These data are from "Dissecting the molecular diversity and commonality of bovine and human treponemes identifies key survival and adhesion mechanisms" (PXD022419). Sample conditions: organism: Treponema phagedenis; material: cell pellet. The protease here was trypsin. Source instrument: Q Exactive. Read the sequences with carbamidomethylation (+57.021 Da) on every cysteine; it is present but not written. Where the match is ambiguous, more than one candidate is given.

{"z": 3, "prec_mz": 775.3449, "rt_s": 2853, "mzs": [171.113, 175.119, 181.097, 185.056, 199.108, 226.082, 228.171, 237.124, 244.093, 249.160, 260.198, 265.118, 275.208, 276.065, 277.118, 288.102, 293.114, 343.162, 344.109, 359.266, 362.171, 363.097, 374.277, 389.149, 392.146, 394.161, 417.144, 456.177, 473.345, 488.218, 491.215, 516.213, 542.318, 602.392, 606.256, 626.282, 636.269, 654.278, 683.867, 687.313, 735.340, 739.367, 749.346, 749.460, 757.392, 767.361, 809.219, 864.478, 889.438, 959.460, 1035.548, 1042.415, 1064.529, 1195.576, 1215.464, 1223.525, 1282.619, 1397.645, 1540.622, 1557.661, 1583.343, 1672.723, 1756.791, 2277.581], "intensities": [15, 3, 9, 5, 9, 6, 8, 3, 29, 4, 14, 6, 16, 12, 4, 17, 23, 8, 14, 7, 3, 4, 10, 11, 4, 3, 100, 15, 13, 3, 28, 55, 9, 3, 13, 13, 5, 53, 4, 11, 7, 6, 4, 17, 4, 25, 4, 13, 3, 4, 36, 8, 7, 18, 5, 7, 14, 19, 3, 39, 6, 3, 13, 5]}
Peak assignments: 171.11 -> a2, 181.10 -> b2-H2O, 199.11 -> b2, 228.17 -> internal VK, 237.12 -> internal TY-CO, 265.12 -> internal TY, 275.21 -> y2, 276.07 -> internal CD, 277.12 -> internal FE, 293.11 -> internal YE, 362.17 -> b3, 363.10 -> internal CDS, 374.28 -> y3, 389.15 -> internal ICD, 392.15 -> internal DFE, 394.16 -> internal TYE, 456.18 -> internal YEY, 473.35 -> y4, 491.22 -> b4, 602.39 -> y5, 626.28 -> a5, 636.27 -> b5-H2O, 654.28 -> b5, 739.37 -> a6, 749.35 -> b6-H2O, 749.46 -> y6, 767.36 -> b6, 864.48 -> y7, 1035.55 -> y9, 1042.42 -> b8, 1195.58 -> y10, 1282.62 -> y11, 1397.65 -> y12, 1540.62 -> y13-NH3, 1557.66 -> y13
Top candidate: PTYEYICDSCGNDFEVVKK
Reliability: confident, 99%
Also possible: none
Molecular formula: C101H150N24O35S2
Precursor error: -0.4 ppm
Explained intensity: 56%